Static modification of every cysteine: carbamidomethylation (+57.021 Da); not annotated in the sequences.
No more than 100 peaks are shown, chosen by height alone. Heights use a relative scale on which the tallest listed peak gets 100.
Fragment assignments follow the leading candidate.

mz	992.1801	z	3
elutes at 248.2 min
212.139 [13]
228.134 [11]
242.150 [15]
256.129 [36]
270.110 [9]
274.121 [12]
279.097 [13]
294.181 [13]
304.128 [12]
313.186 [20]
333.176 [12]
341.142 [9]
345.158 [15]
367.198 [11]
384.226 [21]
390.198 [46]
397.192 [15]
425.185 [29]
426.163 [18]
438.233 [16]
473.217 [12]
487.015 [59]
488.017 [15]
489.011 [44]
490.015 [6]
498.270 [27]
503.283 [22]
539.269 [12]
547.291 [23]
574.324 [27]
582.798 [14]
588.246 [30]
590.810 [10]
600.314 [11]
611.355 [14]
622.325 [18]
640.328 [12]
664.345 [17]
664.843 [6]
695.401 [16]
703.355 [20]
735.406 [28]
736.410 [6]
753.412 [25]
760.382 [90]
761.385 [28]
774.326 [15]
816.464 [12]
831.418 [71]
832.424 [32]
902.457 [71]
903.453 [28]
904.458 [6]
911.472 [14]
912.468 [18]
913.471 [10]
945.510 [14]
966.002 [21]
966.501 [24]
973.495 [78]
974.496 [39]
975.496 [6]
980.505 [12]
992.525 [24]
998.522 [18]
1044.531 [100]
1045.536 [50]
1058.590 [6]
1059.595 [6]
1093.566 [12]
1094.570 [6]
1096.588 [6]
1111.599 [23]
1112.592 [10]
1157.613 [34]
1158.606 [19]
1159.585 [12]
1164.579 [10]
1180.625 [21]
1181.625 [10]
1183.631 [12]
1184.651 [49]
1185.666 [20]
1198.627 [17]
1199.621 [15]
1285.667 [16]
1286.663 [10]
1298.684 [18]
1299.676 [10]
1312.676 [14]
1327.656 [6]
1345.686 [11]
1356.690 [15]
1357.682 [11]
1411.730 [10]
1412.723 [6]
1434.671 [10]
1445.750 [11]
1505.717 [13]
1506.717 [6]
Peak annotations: y3 333.176, y4 390.198, y5 503.283, y6 574.324, y7 703.355, y8 760.382, y9 831.418, y10 902.457, y11 973.495, y12 1044.531, y13 1157.613, y14 1285.667, y15 1356.690, y16++ 735.406, b3 256.129, b4 384.226, b7 695.401, b9 911.472, b10 998.522, b11 1111.599, b12 1198.627, b13 1345.686, b14 1505.717, b18++ 966.002, b4-NH3 367.198, b10-H2O 980.505, b11-H2O 1093.566, b11-H2O++ 547.291, b12-H2O 1180.625, b12-H2O++ 590.810, b13-H2O++ 664.345, b27-H2O++ 1312.676, a3 228.134, int(QL) 242.150, int(CL) 274.121, int(LAQ) 313.186, int(CLA) 345.158, int(CLAQ) 473.217, b13-H2O++ isotope 664.843, y8 isotope 761.385, y9 isotope 832.424, y10 isotope 903.453, y10 2nd isotope 904.458, b18++ isotope 966.501, y11 isotope 974.496, y11 2nd isotope 975.496, y12 isotope 1045.536, b11-H2O isotope 1094.570, y13 isotope 1158.606, b12-H2O isotope 1181.625, b12 isotope 1199.621, y14 isotope 1286.663, y15 isotope 1357.682, b14 isotope 1506.717
Assignment: (+42.01)-AAAKPTLTDSLSFCLAQLAAAAGEALGGEK
Assignment confidence: 99%
Other possibilities: n/a
PTMs: acetylation on the N-terminus
Calculated monoisotopic mass: 2973.5117 Da
Precursor error: +2.3 ppm
Explained intensity: 64%
Bonds covered: 22 of 29
Taxon: Homo sapiens
Precursor neutral mass: 2973.518 Da
Residues the ladder does not order: A1-A3, P5-L7, T8-D9, G28-K30

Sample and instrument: Sample: Homo sapiens. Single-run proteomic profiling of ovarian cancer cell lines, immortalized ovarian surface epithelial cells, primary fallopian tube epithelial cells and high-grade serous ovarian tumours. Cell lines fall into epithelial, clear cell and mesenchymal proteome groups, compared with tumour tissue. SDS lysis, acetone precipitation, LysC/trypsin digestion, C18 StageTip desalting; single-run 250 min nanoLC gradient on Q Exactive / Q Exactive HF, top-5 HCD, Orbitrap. The enzyme used for digestion was trypsin. The fragmentation method was HCD.